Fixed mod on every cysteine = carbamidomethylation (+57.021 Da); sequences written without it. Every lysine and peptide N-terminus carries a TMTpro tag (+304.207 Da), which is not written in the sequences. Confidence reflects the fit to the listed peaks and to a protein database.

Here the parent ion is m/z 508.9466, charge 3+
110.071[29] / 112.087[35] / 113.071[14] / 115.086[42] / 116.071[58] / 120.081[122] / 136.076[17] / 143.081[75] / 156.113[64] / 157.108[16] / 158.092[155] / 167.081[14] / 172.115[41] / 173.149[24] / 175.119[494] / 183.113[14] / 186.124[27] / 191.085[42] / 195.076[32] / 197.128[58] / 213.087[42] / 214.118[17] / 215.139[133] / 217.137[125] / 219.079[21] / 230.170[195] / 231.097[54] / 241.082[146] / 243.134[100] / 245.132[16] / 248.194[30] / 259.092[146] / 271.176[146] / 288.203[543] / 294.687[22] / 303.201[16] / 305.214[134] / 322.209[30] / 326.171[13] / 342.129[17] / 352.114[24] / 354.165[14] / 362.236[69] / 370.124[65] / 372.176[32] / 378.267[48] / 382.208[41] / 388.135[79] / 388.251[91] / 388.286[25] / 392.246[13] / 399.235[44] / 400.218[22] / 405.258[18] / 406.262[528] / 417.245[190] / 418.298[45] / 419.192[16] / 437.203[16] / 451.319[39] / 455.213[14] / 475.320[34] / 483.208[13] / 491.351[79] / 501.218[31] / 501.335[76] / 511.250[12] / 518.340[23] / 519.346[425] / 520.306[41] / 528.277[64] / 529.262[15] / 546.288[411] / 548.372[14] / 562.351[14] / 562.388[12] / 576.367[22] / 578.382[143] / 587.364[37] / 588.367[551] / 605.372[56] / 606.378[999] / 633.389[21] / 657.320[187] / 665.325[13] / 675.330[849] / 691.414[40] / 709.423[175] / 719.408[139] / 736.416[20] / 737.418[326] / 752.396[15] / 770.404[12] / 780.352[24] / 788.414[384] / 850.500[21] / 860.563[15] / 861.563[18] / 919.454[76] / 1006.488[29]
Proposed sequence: TLSMIEEEIR (99%)
Matched intensity: 82% | Backbone bonds with an ion: 9 of 9 | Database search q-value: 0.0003 | Protein match: PALM2-AKAP2 fusion protein (PALM2AKAP2, Q9Y2D5) | Residues: 949-958 | Observed mass: 1523.818 Da | Order not fixed by the main ion series: none
Explained peaks: {"112.09": "imm(R-NH3)", "157.11": "y1-H2O", "158.09": "y1-NH3", "175.12": "y1", "191.09": "internal SM-CO", "215.14": "internal IE-CO", "217.14": "internal MI-CO", "219.08": "internal SM", "231.10": "internal EE-CO", "241.08": "internal EE-H2O", "243.13": "internal IE", "245.13": "internal MI", "259.09": "internal EE", "271.18": "y2-NH3", "288.20": "y2", "305.21": "tag ion", "354.17": "internal IEE-H2O", "370.12": "internal EEE-H2O", "372.18": "internal IEE", "378.27": "a1", "388.14": "internal EEE", "399.24": "y3-H2O", "400.22": "y3-NH3", "406.26": "b1", "417.25": "y3", "491.35": "a2", "501.22": "internal IEEE", "501.34": "b2-H2O", "519.35": "b2", "528.28": "y4-H2O", "529.26": "y4-NH3", "546.29": "y4", "578.38": "a3", "588.37": "b3-H2O", "606.38": "b3", "657.32": "y5-H2O", "675.33": "y5", "709.42": "a4", "719.41": "b4-H2O", "737.42": "b4", "770.40": "y6-H2O", "788.41": "y6", "850.50": "b5", "919.45": "y7", "1006.49": "y8"}

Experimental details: Sample organism: Homo sapiens. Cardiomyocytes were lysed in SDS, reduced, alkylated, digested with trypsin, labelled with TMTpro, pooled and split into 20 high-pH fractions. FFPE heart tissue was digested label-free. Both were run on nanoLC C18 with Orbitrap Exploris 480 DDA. Digestion of the proteins employed trypsin. Precursors were fragmented using HCD; instrument: Orbitrap Exploris 480.